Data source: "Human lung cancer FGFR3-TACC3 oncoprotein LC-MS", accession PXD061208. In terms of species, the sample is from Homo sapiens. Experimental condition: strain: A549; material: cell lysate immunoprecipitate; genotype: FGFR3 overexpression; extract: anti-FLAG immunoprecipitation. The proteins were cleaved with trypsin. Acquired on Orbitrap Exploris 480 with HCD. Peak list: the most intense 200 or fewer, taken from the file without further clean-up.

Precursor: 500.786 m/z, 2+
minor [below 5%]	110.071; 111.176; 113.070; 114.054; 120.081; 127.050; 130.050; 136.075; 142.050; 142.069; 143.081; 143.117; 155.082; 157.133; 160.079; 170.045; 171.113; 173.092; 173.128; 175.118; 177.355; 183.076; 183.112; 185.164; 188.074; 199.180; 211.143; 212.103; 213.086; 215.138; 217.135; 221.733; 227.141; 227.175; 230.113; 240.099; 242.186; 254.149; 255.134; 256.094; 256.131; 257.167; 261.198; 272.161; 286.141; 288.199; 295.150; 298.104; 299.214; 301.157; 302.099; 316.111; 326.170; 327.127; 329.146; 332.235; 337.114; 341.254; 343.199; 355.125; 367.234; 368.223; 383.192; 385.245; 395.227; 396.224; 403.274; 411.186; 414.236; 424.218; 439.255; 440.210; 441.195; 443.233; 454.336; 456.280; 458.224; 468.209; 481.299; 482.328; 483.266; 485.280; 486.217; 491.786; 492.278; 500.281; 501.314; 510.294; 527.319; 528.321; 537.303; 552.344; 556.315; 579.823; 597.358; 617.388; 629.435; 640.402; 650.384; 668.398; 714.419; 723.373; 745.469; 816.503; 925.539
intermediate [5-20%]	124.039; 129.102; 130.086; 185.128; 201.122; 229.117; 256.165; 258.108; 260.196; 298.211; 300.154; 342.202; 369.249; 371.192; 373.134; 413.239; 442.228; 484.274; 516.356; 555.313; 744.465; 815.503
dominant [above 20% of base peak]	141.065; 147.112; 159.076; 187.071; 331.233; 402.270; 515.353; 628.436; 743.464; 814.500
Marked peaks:
147.112: y1 +K
260.196: y2 +L
331.233: y3 +A
402.270: y4 +A
515.353: y5 +L
628.436: y6 +I
743.464: y7 +D
814.500: y8 +A
187.071: b2 +GE
258.108: b3 +A
373.134: b4 +D
486.217: b5 +I
129.102: y1-H2O
130.086: y1-NH3
242.186: y2-H2O
385.245: y4-NH3
925.539: y9-H2O
240.099: b3-H2O
355.125: b4-H2O
468.209: b5-H2O
159.076: a2
230.113: a3
458.224: a5
143.081: internal-AA
157.133: internal-LA-CO
185.128: internal-LA
199.180: internal-IL-CO
201.122: internal-DI-CO
227.175: internal-IL
229.117: internal-DI
256.165: internal-LAA
298.104: internal-EAD-H2O
298.211: internal-ILA
300.154: internal-ADI
316.111: internal-EAD
342.202: internal-DIL
369.249: internal-ILAA
413.239: internal-ADIL
160.079: a2 13C
188.074: b2 13C
257.167: internal-LAA 13C
261.198: y2 13C
299.214: internal-ILA 13C
301.157: internal-ADI 13C
332.235: y3 13C
403.274: y4 13C
516.356: y5 13C
629.435: y6 13C
744.465: y7 13C
745.469: y7 13C2
815.503: y8 13C
816.503: y8 13C2
Match: GEADILAALK [firm]
Formula: C44H77N11O15 | Calculated mass: 999.5601 Da | Intensity explained: 71% | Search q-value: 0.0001 | Organism: Homo sapiens | Measured neutral mass: 999.557 Da | Residues the ladder does not order: G1-E2